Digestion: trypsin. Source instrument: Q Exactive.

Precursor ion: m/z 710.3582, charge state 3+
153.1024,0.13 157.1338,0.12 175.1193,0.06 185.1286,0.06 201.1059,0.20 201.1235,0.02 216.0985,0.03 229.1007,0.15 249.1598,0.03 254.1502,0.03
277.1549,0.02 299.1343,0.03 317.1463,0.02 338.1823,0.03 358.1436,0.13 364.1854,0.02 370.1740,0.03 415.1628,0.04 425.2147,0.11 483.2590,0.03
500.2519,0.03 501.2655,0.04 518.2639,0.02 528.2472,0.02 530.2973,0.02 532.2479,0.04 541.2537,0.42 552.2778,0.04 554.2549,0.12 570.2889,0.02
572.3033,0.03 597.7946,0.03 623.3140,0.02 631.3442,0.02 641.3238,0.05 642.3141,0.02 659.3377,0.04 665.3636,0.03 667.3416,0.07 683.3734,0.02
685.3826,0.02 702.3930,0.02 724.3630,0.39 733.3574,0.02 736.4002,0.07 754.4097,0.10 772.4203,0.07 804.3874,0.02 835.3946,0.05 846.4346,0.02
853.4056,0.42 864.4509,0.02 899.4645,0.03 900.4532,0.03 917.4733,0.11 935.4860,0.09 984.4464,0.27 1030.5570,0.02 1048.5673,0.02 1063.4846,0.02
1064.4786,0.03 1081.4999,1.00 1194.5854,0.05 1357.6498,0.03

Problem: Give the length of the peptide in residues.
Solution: Number of residues: 19.

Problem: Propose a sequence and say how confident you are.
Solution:
1) ALSQTASLYLPMEGLESYR - 99%

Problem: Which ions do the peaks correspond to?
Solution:
| m/z | ion |
|---|---|
| 175.12 | y1 |
| 338.18 | y2 |
| 425.21 | y3 |
| 554.25 | y4 |
| 667.34 | y5 |
| 724.36 | y6 |
| 853.41 | y7 |
| 984.45 | y8 |
| 1081.50 | y9 |
| 541.25 | y9^2 |
| 1194.59 | y10 |
| 597.79 | y10^2 |
| 1357.65 | y11 |
| 185.13 | b2 |
| 501.27 | b5 |
| 572.30 | b6 |
| 659.34 | b7 |
| 772.42 | b8 |
| 935.49 | b9 |
| 1048.57 | b10 |
| 835.39 | y7-18 |
| 1063.48 | y9-18 |
| 1064.48 | y9-17 |
| 532.25 | y9-18^2 |
| 254.15 | b3-18 |
| 483.26 | b5-18 |
| 641.32 | b7-18 |
| 642.31 | b7-17 |
| 754.41 | b8-18 |
| 917.47 | b9-18 |
| 1030.56 | b10-18 |
| 157.13 | a2 |
| 631.34 | a7 |
| 201.11 | int PM-28 |
| 201.12 | int LS |
| 216.10 | int SQ |
| 229.10 | int PM |
| 249.16 | int LY-28 |
| 277.15 | int LY |
| 299.13 | int SQT-18 |
| 317.15 | int SQT |
| 358.14 | int PME |
| 364.19 | int SLY |
| 415.16 | int PMEG |
| 528.25 | int PMEGL |

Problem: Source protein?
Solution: Aminotransferase (GPY51_22865, A0A6L9JV36), residues 58 to 76.